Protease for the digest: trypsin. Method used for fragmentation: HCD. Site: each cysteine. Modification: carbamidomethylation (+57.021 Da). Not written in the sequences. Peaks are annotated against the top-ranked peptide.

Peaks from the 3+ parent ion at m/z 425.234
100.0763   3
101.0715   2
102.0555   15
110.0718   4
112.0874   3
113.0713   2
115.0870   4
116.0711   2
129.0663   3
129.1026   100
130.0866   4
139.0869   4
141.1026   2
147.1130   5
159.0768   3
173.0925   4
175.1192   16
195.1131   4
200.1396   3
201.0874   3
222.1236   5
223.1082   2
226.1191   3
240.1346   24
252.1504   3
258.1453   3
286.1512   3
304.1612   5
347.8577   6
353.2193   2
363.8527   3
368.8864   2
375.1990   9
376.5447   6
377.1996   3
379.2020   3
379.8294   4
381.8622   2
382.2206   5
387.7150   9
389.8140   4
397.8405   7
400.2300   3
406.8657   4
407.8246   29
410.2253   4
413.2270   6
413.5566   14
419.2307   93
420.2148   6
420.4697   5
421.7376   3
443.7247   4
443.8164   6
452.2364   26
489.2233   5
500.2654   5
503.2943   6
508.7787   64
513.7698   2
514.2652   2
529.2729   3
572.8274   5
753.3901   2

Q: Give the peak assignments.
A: y1 +R (175.1192), y2 +E (304.1612), y3 +A (375.1990), y4 +K (503.2943), y4 2+ (252.1504), y6 2+ +RD (387.7150), y7 2+ +E (452.2364), y8 2+ +I (508.7787), y9 2+ +K (572.8274), y9 3+ (382.2206), b2 +EK (258.1453), y2-H2O (286.1512), y6-NH3 2+ (379.2020), y7-NH3 2+ (443.7247), b2-H2O (240.1346), b3-H2O (353.2193), b6-H2O (753.3901), b6-H2O 2+ (377.1996), a1 (102.0555), precursor-H2O 3+ (419.2307), int(AE-CO) (173.0925), int(KA) (200.1396), int(AE) (201.0874), int(RDK) (400.2300), int(IERD) (514.2652), int(ERDK) (529.2729), imm R-NH3 (112.0874)

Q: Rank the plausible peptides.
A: EKIERDKAER (99%)